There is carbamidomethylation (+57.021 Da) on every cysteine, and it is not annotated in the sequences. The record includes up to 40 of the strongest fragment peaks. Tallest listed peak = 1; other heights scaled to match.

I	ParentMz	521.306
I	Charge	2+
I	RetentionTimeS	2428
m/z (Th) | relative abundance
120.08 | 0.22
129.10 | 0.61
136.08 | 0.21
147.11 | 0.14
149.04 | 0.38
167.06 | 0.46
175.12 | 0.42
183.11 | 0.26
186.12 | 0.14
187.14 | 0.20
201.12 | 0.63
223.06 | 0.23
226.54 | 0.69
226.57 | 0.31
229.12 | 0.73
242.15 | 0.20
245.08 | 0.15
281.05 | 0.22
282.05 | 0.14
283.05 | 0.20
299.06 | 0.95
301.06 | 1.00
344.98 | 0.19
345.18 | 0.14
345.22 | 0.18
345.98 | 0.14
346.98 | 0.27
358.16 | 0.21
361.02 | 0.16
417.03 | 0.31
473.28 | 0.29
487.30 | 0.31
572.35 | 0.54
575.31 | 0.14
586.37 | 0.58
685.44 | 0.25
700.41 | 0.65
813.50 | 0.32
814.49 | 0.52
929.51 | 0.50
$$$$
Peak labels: 175.12 y1+ +R, 345.22 y3+ +GI, 473.28 y4+ +Q, 572.35 y5+ +V, 700.41 y6+ +Q, 813.50 y7+ +I, 229.12 b2+ +EV, 201.12 a2+
Potential peptides:
1. EVIQVQGIR 99%
Theoretical neutral mass: 1040.5978 Da
Cleavages seen: 6 of 8
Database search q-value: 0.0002
Order not fixed by the main ion series: E1-V2, G7-I8

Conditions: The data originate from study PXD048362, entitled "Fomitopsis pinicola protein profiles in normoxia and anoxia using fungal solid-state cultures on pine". Sample origin: Fomitopsis pinicola. Proteolytic enzyme: trypsin. Source instrument: Orbitrap Exploris 480.